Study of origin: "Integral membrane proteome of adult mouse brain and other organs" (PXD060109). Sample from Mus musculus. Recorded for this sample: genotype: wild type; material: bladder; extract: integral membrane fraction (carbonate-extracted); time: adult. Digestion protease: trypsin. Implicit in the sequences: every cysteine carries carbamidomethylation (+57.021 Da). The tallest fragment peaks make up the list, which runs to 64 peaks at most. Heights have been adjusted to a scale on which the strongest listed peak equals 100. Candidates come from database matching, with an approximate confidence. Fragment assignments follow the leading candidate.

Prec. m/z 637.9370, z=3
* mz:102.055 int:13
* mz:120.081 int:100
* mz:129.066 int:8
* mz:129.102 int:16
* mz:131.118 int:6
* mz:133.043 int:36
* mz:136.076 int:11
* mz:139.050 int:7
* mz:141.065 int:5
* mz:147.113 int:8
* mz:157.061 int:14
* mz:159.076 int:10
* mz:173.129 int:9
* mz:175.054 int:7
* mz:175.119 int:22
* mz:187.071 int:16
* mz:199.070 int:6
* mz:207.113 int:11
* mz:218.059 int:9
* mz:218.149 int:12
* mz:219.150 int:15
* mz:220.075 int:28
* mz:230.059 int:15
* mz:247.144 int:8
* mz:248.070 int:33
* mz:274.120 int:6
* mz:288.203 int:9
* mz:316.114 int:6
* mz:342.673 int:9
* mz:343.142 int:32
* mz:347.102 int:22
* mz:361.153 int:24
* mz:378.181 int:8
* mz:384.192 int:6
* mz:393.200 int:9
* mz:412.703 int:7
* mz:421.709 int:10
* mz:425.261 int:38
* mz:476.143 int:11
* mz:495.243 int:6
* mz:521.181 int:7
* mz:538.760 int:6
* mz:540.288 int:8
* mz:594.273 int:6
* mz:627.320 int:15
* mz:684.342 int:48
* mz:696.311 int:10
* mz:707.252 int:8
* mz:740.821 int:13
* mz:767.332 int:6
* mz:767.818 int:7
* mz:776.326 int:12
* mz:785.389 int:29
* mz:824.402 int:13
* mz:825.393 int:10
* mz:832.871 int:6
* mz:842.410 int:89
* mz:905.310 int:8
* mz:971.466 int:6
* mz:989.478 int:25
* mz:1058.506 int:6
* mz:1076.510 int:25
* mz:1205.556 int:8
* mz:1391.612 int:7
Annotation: 102.055 = Imm-E; 120.081 = Imm-F; 133.043 = a_1; 141.065 = GT-H2O internal; 159.076 = GT internal; 175.119 = y_1; 187.071 = GE internal; 218.059 = CG internal; 220.075 = a_2; 230.059 = b_2-H2O; 248.070 = b_2; 274.120 = LC internal; 288.203 = y_2; 316.114 = GEE internal; 342.673 = y_6^2; 343.142 = b_3-H2O; 347.102 = CGE internal; 361.153 = b_3; 384.192 = y_7-H2O^2; 393.200 = y_7^2; 412.703 = y_8-H2O^2; 421.709 = y_8^2; 425.261 = y_3; 476.143 = CGEE internal; 495.243 = y_9^2; 521.181 = b_4; 538.760 = y_10^2; 540.288 = y_4; 594.273 = y_11-H2O^2; 627.320 = y_5; 684.342 = y_6; 696.311 = y_13^2; 707.252 = b_6; 767.818 = y_14-NH3^2; 776.326 = y_14^2; 785.389 = y_7; 824.402 = y_8-H2O; 832.871 = y_15^2; 842.410 = y_8; 905.310 = b_8-H2O; 971.466 = y_9-H2O; 989.478 = y_9; 1058.506 = y_10-H2O; 1076.510 = y_10; 1205.556 = y_11; 1391.612 = y_13
Putative peptide: CSLCGEESFGTGSDHLR
Chance of being right: 99%
Mods: only the fixed ones
Formula: C76H118N24O30S2
Calculated mass: 1910.7887 Da
Precursor error: +0.2 ppm
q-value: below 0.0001
Species: Mus musculus
Precursor neutral mass: 1910.789 Da
Order not shown by the fragments: C1-S2, G5-E6